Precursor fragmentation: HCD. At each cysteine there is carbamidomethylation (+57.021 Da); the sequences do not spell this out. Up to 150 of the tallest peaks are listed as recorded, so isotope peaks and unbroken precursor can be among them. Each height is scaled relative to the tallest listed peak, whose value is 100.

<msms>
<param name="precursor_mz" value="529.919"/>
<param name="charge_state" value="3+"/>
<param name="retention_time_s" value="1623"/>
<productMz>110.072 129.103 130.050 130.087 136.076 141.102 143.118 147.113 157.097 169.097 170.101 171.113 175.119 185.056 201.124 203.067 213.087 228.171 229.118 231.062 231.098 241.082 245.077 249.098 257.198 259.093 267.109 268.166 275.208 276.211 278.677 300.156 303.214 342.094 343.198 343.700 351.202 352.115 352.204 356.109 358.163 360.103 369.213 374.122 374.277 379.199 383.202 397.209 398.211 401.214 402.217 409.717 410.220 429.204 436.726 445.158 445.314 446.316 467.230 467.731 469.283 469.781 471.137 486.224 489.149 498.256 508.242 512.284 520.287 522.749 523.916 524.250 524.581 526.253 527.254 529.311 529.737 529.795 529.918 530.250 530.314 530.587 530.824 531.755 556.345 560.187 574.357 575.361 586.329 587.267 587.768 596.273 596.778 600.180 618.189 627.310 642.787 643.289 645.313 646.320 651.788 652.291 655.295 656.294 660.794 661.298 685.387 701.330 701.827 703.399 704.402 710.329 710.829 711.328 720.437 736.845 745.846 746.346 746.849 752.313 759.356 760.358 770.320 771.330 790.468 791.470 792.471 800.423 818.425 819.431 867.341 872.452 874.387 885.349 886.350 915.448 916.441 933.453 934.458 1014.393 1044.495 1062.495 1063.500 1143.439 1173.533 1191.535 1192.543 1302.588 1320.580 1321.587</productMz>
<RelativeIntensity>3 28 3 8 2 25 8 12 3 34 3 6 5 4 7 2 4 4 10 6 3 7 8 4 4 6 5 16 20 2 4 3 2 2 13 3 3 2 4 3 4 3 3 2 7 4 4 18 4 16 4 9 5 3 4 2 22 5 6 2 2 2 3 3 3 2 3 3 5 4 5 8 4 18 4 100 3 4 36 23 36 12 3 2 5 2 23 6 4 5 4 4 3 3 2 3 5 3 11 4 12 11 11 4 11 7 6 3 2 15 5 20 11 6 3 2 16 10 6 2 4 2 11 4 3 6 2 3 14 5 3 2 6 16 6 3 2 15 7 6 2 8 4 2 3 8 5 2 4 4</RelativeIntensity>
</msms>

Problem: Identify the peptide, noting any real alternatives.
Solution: PAVEEEDDEEAVKK
Confidence: firm

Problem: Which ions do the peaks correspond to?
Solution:
p(3+)	529.918
b2	169.097
y1-18	129.103
a2	141.102
p(3+) isotope	530.250
y5	574.357
y4	445.314
y2	275.208
y12(2+)	710.329
b4	397.209
b5	526.253
y13(2+)	745.846
b3	268.166
b8	885.349
y8	933.453
y6	703.399
y7	818.425
y6-18(2+)	343.198
y1	147.113
p(3+) 2nd isotope	530.587
y11-18(2+)	651.788
y11(2+)	660.794
b7	770.320
b6	655.295
y11-18(2+) isotope	652.291
y12(2+) isotope	710.829
int(VE)	229.118
y13(2+) isotope	746.346
y7(2+)	409.717
y9	1062.495
int(AV-28)	143.118
y1-17	130.087
p-18(3+) isotope	524.250
y10	1191.535
int(ED)	245.077
int(VE-28)	201.124
y3	374.277
int(EE-18)	241.082
y11(2+) isotope	661.298
y8 isotope	934.458
y12(2+) 2nd isotope	711.328
b8 isotope	886.350
y6-18	685.387
int(AV)	171.113
b9	1014.393
int(DD)	231.062
int(EE)	259.093
y8(2+)	467.230
y5 isotope	575.361
y13(2+) 2nd isotope	746.849
y6 isotope	704.402
p-18(3+)	523.916
y10 isotope	1192.543
y10-18(2+)	587.267
y4 isotope	446.316
y5-18	556.345
y7 isotope	819.431
y7(2+) isotope	410.220
y10-18(2+) isotope	587.768
y10(2+)	596.273
y9-18(2+)	522.749
b6 isotope	656.294
y2-18	257.198
int(VEE)	358.163
int(VK)	228.171
b5 isotope	527.254
y11	1320.580
b4 isotope	398.211
y6(2+)	352.204
y5-18(2+)	278.677
p-18(3+) 2nd isotope	524.581
y11 isotope	1321.587
b4-18	379.199
y9 isotope	1063.500
int(AVE)	300.156
int(EDD)	360.103
b5-18	508.242
int(EE-28)	231.098
a4	369.213
b2 isotope	170.101
int(EED-18)	356.109
y6-18(2+) isotope	343.700
y12-18(2+)	701.330
y10(2+) isotope	596.778
y7-18	800.423
b8-18	867.341
y8-18	915.448
int(EEDD)	489.149
y10-18	1173.533
a5	498.256
b7-18	752.313
b10	1143.439
int(EED)	374.122
int(DEEA)	445.158
y2 isotope	276.211
y8(2+) isotope	467.731
int(DD-28)	203.067
y12-18(2+) isotope	701.827
int(EDD-18)	342.094
y9(2+)	531.755
y13-18(2+)	736.845

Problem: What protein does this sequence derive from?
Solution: Protein phosphatase 1 regulatory subunit 15A (PPP1R15A, O75807), residues 188 to 201.